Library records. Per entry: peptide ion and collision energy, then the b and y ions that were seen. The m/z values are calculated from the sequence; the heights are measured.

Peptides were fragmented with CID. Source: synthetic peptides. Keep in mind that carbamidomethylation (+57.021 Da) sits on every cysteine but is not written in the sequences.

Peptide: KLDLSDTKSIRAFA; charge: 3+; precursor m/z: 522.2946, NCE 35
179.110(1%) <b3²⁺>
237.123(1%) <y2>
242.186(1%) <b2>
279.168(1%) <b5²⁺>
308.160(1%) <y3>
332.692(1%) <y6²⁺>
357.213(2%) <b3>
387.206(1%) <b7²⁺>
396.740(5%) <y7²⁺>
447.264(100%) <y8²⁺>
451.253(1%) <b8²⁺>
464.262(3%) <y4>
470.297(1%) <b4>
494.769(1%) <b9²⁺>
504.777(2%) <y9²⁺>
548.293(2%) <y10²⁺>
551.311(1%) <b10²⁺>
557.329(1%) <b5>
577.346(6%) <y5>
604.835(7%) <y11²⁺>
629.362(1%) <b11²⁺>
662.349(31%) <y12²⁺>
664.378(42%) <y6>
672.356(59%) <b6>
718.891(30%) <y13²⁺>
738.414(3%) <b13²⁺>
773.404(5%) <b7>
792.473(1%) <y7>
893.520(1%) <y8>
901.499(1%) <b8>
988.531(1%) <b9>
1008.547(1%) <y9>
1095.579(1%) <y10>
1208.663(1%) <y11>

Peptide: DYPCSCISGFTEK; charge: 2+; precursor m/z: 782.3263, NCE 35
276.155(1%) <y2>
279.098(1%) <b2>
376.150(1%) <b3>
377.203(2%) <y3>
391.208(1%) <y7²⁺>
471.223(1%) <y8²⁺>
524.271(1%) <y4>
536.181(1%) <b4>
581.293(2%) <y5>
623.213(1%) <b5>
643.281(100%) <y11²⁺>
668.325(4%) <y6>
724.813(1%) <y12²⁺>
896.328(1%) <b7>
941.440(1%) <y8>
983.360(1%) <b8>
1028.472(3%) <y9>
1040.381(1%) <b9>
1187.450(2%) <b10>
1188.502(2%) <y10>
1285.555(4%) <y11>
1288.497(1%) <b11>
1417.540(1%) <b12>
1448.618(1%) <y12>

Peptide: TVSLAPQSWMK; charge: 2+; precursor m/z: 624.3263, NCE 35
201.123(15%) <b2>
278.153(2%) <y2>
288.155(4%) <b3>
340.165(1%) <y5²⁺>
388.692(3%) <y6²⁺>
401.239(4%) <b4>
424.210(2%) <y7²⁺>
464.233(3%) <y3>
472.277(26%) <b5>
480.752(1%) <y8²⁺>
524.268(26%) <y9²⁺>
551.265(4%) <y4>
569.329(2%) <b6>
679.323(2%) <y5>
697.388(2%) <b7>
776.376(100%) <y6>
784.420(2%) <b8>
847.413(38%) <y7>
960.497(9%) <y8>
970.499(3%) <b9>
1047.529(84%) <y9>
1101.540(6%) <b10>

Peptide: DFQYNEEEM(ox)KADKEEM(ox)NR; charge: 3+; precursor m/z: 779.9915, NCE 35
263.103(6%) <b2>
283.124(1%) <y4²⁺>
289.162(1%) <y2>
347.645(1%) <y5²⁺>
391.161(10%) <b3>
411.692(8%) <y6²⁺>
436.197(3%) <y3>
469.206(2%) <y7²⁺>
504.724(4%) <y8²⁺>
554.225(5%) <b4>
565.240(5%) <y4>
568.772(2%) <y9²⁺>
642.290(7%) <y10²⁺>
665.766(31%) <b10²⁺>
668.267(2%) <b5>
694.282(10%) <y5>
701.285(1%) <b11²⁺>
706.811(7%) <y11²⁺>
758.798(47%) <b12²⁺>
771.332(13%) <y12²⁺>
797.310(3%) <b6>
822.377(8%) <y6>
835.853(12%) <y13²⁺>
887.367(1%) <b14²⁺>
892.875(54%) <y14²⁺>
926.353(2%) <b7>
937.404(4%) <y7>
974.407(100%) <y15²⁺>
1008.441(3%) <y8>
1025.406(1%) <b16²⁺>
1038.436(24%) <y16²⁺>
1055.395(1%) <b8>
1082.428(1%) <b17²⁺>
1111.970(1%) <y17²⁺>
1136.536(1%) <y9>
1202.431(1%) <b9>
1283.572(1%) <y10>
1330.526(1%) <b10>
1401.563(1%) <b11>
1412.615(1%) <y11>
1516.590(3%) <b12>
1541.657(1%) <y12>
1644.685(1%) <b13>
1773.727(1%) <b14>

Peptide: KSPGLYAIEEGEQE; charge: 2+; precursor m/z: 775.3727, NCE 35
216.134(1%) <b2>
276.119(11%) <y2>
313.187(1%) <b3>
359.200(1%) <b7²⁺>
370.208(2%) <b4>
405.162(2%) <y3>
462.183(9%) <y4>
480.263(1%) <b9²⁺>
483.293(24%) <b5>
544.785(1%) <b10²⁺>
573.295(11%) <b11²⁺>
591.226(22%) <y5>
637.817(10%) <b12²⁺>
646.356(43%) <b6>
701.846(96%) <b13²⁺>
717.393(39%) <b7>
720.268(69%) <y6>
830.477(100%) <b8>
833.352(29%) <y7>
904.389(31%) <y8>
959.520(48%) <b9>
1067.453(39%) <y9>
1088.562(40%) <b10>
1145.584(10%) <b11>
1180.537(2%) <y10>
1237.558(1%) <y11>
1274.626(48%) <b12>
1334.611(44%) <y12>
1402.685(2%) <b13>
1421.643(1%) <y13>

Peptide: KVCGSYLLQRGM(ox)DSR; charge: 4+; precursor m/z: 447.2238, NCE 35
175.119(2%) <y1>
189.093(1%) <y3²⁺>
194.604(1%) <b3²⁺>
223.115(1%) <b4²⁺>
228.171(1%) <b2>
246.450(1%) <y6³⁺>
262.151(4%) <y2>
266.631(1%) <b5²⁺>
289.136(3%) <y7³⁺>
291.121(1%) <y5²⁺>
326.831(22%) <y8³⁺>
348.163(4%) <b6²⁺>
364.526(31%) <y9³⁺>
369.172(7%) <y6²⁺>
377.178(1%) <y3>
388.201(1%) <b3>
402.553(6%) <b10³⁺>
404.705(34%) <b7²⁺>
418.880(8%) <y10³⁺>
421.561(2%) <b11³⁺>
433.201(100%) <y7²⁺>
461.247(25%) <b8²⁺>
466.898(2%) <y12³⁺>
470.572(2%) <b12³⁺>
489.743(89%) <y8²⁺>
508.915(1%) <b13³⁺>
520.242(1%) <y13³⁺>
524.213(2%) <y4>
525.276(2%) <b9²⁺>
532.255(5%) <b5>
537.925(2%) <b14³⁺>
546.285(31%) <y9²⁺>
553.264(3%) <y14³⁺>
581.235(5%) <y5>
603.327(1%) <b10²⁺>
627.817(3%) <y10²⁺>
671.333(1%) <y11²⁺>
695.318(25%) <b6>
705.355(1%) <b12²⁺>
737.336(1%) <y6>
806.385(1%) <b14²⁺>
808.402(12%) <b7>
865.394(1%) <y7>
921.486(1%) <b8>